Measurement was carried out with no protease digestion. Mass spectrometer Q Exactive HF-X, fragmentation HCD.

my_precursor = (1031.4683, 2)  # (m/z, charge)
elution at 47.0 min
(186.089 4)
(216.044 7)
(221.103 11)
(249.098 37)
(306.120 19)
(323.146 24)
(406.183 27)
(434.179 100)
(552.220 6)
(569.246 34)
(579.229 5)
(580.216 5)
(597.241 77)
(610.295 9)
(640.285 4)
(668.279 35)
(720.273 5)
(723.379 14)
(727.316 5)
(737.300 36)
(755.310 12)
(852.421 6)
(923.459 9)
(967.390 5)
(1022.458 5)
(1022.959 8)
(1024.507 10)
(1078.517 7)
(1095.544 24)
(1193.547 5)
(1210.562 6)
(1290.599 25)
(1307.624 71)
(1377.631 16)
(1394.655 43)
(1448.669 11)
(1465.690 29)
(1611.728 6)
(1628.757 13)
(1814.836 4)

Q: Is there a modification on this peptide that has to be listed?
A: Yes, modified as follows: cyclisation to pyroglutamate on the N-terminus.

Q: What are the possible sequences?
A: (pyro)-QHGQYASPDATAEIRSFSN
Confidence: very strong, 99%
Not ruled out: none close

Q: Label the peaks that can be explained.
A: y5 610.295, y6 723.379, y7 852.421, y8 923.459, y9 1024.507, y10 1095.544, y11 1210.562, y12 1307.624, y13 1394.655, y14 1465.690, y15 1628.757, b2 249.098, b3 306.120, b4 434.179, b5 597.241, b6 668.279, b7 755.310, b9 967.390, y10-NH3 1078.517, y11-NH3 1193.547, y12-NH3 1290.599, y13-NH3 1377.631, y14-NH3 1448.669, y15-NH3 1611.728, b5-H2O 579.229, b5-NH3 580.216, b7-H2O 737.300, a2 221.103, a4 406.183, a5 569.246, a6 640.285, a7 727.316, parent-H2O++ 1022.458, parent-NH3++ 1022.959, int(GQ) 186.089, int(HGQ) 323.146